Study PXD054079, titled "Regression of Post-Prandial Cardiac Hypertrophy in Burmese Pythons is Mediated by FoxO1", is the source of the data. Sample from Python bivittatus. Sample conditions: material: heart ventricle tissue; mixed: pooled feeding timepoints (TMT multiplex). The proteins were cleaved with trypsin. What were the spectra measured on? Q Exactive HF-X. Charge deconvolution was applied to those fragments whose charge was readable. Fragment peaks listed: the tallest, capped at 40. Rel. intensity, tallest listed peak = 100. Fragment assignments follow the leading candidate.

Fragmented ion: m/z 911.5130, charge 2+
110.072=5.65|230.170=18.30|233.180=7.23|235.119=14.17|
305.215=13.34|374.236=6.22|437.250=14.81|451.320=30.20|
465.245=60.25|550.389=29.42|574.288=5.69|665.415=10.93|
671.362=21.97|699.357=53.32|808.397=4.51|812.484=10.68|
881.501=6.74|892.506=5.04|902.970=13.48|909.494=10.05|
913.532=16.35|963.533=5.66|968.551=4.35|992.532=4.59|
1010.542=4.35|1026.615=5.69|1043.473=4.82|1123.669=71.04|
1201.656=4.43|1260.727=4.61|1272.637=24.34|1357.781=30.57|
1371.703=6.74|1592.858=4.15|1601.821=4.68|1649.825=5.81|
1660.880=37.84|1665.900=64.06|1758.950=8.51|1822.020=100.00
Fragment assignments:
ion	m/z
imm(H)	110.072
PH internal	235.119
cleaved tag	305.215
a1	437.250
y1	451.320
b1	465.245
y2	550.389
PLTFD internal	574.288
y3	665.415
a3	671.362
b3	699.357
y4	812.484
a5	881.501
b5	909.494
y5	913.532
b6-H2O	992.532
b6	1010.542
y6	1026.615
y7	1123.669
y8	1260.727
b8	1272.637
y9	1357.781
b9	1371.703
prec	1822.020
Proposed sequence: (+304.21)-C(+57.02)PHPLTFDVK(+304.21) (prob. 0.99)
Mods: a TMTpro tag on the N-terminus, carbamidomethylation on C1 and a TMTpro tag on K10
Elemental formula: C71[13C]14H134N16[15N]4O21S
Calculated mass: 1821.0104 Da
Error: +0.6 ppm
Matched intensity: 74%
Protein match: E1 ubiquitin-activating enzyme (UBA1, A0A9F5IFX0)
Taxon: Python bivittatus
Precursor neutral mass: 1821.011 Da
Order not fixed by the main ion series: none